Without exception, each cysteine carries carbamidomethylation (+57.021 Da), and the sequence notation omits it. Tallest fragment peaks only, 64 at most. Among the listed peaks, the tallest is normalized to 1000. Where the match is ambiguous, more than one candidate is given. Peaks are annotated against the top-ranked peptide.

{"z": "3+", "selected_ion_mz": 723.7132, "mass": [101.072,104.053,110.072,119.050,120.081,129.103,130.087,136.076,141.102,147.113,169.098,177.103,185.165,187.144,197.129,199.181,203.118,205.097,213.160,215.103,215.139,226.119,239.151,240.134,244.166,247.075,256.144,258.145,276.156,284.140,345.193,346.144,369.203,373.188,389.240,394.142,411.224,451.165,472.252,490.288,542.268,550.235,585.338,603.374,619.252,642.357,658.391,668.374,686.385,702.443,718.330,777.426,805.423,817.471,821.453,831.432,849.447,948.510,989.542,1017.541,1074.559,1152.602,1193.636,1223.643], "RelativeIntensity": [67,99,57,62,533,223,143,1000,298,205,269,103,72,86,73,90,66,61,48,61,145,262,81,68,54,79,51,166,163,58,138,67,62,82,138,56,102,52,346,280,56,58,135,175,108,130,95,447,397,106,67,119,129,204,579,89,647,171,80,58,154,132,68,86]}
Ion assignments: 147.113 is y1, 276.156 is y2, 389.240 is y3, 490.288 is y4, 603.374 is y5, 702.443 is y6, 817.471 is y7, 948.510 is y8, 1152.602 is y10, 1223.643 is y11, 472.252 is b4, 585.338 is b5, 686.385 is b6, 849.447 is b7, 1017.541 is b9, 1074.559 is b10, 129.103 is y1-H2O, 130.087 is y1-NH3, 258.145 is y2-H2O, 239.151 is b2-NH3, 120.081 is b2-NH3^2, 668.374 is b6-H2O, 831.432 is b7-H2O, 658.391 is a6, 821.453 is a7, 989.542 is a9, 141.102 is internal-PA-CO, 169.098 is internal-PA, 177.103 is internal-GF-CO, 185.165 is internal-VI-CO, 187.144 is internal-IT-CO, 197.129 is internal-IT-H2O, 205.097 is internal-GF, 213.160 is internal-VI, 215.103 is internal-DV, 215.139 is internal-IT, 226.119 is internal-PAG, 247.075 is internal-MD, 346.144 is internal-MDV, 373.188 is internal-PAGF, 394.142 is internal-FMD, 451.165 is internal-GFMD, 619.252 is internal-PAGFMD, 104.053 is imm(M), 136.076 is imm(Y)
Leading candidate: VRTDITYPAGFMDVITIEK (0.99)
Monoisotopic mass: 2168.1187 Da
Explained intensity: 85%
Bonds covered: 15 of 18
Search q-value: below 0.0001
Neutral mass: 2168.118 Da
Order taken from the database: V1-D4

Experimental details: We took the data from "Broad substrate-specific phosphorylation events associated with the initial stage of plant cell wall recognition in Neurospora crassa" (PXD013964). organism=Neurospora crassa. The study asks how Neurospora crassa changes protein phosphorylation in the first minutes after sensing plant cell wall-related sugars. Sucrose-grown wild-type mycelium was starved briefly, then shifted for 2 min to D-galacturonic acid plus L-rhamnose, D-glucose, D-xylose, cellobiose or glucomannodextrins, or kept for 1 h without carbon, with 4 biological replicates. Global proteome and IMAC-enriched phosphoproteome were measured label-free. Sample conditions: strain: FGSC 2489; genotype: wild type; medium: Vogel's salts, pre-grown on 2% sucrose; treatment: D-galacturonic acid + L-rhamnose; dose: 1 mM each; time: 2 minute. Peptides were produced with trypsin as the protease. The instrument was Q Exactive.